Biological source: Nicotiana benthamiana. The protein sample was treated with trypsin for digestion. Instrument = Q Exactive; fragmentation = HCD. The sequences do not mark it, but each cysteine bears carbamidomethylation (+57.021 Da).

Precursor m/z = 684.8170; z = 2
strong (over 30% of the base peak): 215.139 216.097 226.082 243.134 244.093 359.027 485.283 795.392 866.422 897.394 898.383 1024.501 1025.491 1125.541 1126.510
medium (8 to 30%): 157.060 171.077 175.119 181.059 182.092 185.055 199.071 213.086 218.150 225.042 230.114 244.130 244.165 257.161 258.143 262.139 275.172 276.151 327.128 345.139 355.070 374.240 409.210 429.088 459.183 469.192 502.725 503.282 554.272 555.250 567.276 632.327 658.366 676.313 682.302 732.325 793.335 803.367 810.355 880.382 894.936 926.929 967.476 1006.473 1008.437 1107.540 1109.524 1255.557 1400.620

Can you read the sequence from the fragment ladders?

With a charge of 2+, the precursor at m/z 684.8170 amounts to 1367.619 Da as a neutral molecule.

From the C-terminus, the y series, with water plus one proton (19.018) as its origin:
y2 275.172: +256.154 = a gap that may be K + Q (this step gives no order)
y3 374.240: +99.068 = V
y4 503.282: +129.042 = E
y5 632.327: +129.045 = E
y6 795.392: +163.065 = Y
y7 866.422: +71.030 = A
y8 967.476: +101.054 = T
y9 1024.501: +57.025 = G
y10 1125.541: +101.040 = T
Difference between MH+ and the last y ion: 243.09 = a gap that may be D + Q, or E + N, or G + W (this step gives no order)

The b ions, taken from the N-terminus, build up from a proton (1.007):
b2 244.093: +243.086 = a gap that may be D + Q, or E + N, or G + W (this step gives no order)
b3 345.139: +101.046 = T

Combined: {243.086}TGTAYEEV{256.154}. These steps give only the mass of each gap.

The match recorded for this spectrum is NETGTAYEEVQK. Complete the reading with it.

243.086 = NE (calculated 243.086)
256.154 = QK (calculated 256.154)
Total: 1367.620 Da calculated, 1367.619 Da from the precursor.

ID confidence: 0.99
Peaks accounted for: y2 = 275.172, y3 = 374.240, y4 = 503.282, y5 = 632.327, y6 = 795.392, y7 = 866.422, y8 = 967.476, y9 = 1024.501, y10 = 1125.541, b2 = 244.093, b3 = 345.139, y2-H2O = 257.161, y2-NH3 = 258.143, y9-H2O = 1006.473, y10-H2O = 1107.540, y10-H2O++ = 554.272, b2-H2O = 226.082, b3-H2O = 327.128, a2 = 216.097, p-NH3++ = 676.313, internal GTA = 230.114